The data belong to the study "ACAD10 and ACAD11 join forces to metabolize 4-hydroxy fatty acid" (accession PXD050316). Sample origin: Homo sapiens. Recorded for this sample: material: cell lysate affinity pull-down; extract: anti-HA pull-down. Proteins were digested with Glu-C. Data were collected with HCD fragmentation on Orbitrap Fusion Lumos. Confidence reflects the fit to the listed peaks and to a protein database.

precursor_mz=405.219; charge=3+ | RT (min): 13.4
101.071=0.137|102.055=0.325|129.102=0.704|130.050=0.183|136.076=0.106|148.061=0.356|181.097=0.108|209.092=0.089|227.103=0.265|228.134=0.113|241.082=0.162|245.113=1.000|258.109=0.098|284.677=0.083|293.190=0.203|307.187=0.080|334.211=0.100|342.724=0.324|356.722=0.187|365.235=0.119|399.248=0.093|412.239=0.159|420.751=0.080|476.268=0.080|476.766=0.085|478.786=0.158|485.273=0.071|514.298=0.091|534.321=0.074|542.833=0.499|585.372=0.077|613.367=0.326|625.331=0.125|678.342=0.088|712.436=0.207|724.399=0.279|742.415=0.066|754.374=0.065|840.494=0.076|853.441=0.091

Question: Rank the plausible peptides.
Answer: KGKEAVVQEPE 0.99

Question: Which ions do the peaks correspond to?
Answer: 245.113 (y2); 148.061 (y1); 613.367 (b6); 102.055 (Imm-E); 227.103 (y2-H2O); 712.436 (b7); 356.722 (b7^2+); 130.050 (y1-H2O); 412.239 (b8-NH3^2+); 101.071 (Imm-Q); 228.134 (VQ internal); 258.109 (QE internal); 514.298 (b5); 476.766 (b9-H2O^2+ isotope); 420.751 (b8^2+); 476.268 (b9-H2O^2+); 307.187 (b6^2+); 585.372 (a6); 840.494 (b8); 485.273 (b9^2+)